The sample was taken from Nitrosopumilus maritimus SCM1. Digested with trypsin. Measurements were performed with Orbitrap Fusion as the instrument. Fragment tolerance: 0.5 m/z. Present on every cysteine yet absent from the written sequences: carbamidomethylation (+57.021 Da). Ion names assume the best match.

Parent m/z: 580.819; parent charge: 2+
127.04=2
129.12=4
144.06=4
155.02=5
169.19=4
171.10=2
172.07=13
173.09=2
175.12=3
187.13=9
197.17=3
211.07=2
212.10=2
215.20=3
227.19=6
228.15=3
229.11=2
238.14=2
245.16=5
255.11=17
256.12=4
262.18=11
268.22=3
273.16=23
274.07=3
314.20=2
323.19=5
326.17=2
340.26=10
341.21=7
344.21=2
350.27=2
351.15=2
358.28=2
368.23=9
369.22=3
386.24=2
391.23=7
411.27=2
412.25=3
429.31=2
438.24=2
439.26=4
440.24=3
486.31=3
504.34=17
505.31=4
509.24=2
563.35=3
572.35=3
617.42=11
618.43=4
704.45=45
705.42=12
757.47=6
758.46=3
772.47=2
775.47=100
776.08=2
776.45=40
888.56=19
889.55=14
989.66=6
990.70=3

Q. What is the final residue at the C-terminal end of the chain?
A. Residue: arginine (R).

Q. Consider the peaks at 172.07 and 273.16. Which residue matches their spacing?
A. Gap of 101.09 observed, consistent with residue mass 101.05 for threonine (T).

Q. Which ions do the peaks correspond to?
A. 175.12 is y1 +R; 262.18 is y2 +S; 391.23 is y3 +E; 504.34 is y4 +I; 617.42 is y5 +I; 704.45 is y6 +S; 775.47 is y7 +A; 888.56 is y8 +I; 989.66 is y9 +T; 172.07 is b2 +GN; 273.16 is b3 +T; 386.24 is b4 +I; 757.47 is y7-H2O; 155.02 is b2-NH3; 255.11 is b3-H2O; 368.23 is b4-H2O; 439.26 is b5-H2O; 144.06 is a2; 358.28 is a4; 505.31 is y4 iso1; 618.43 is y5 iso1; 705.42 is y6 iso1; 889.55 is y8 iso1; 990.70 is y9 iso1

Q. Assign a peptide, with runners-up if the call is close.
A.
#1 GNTIASIIESR	99%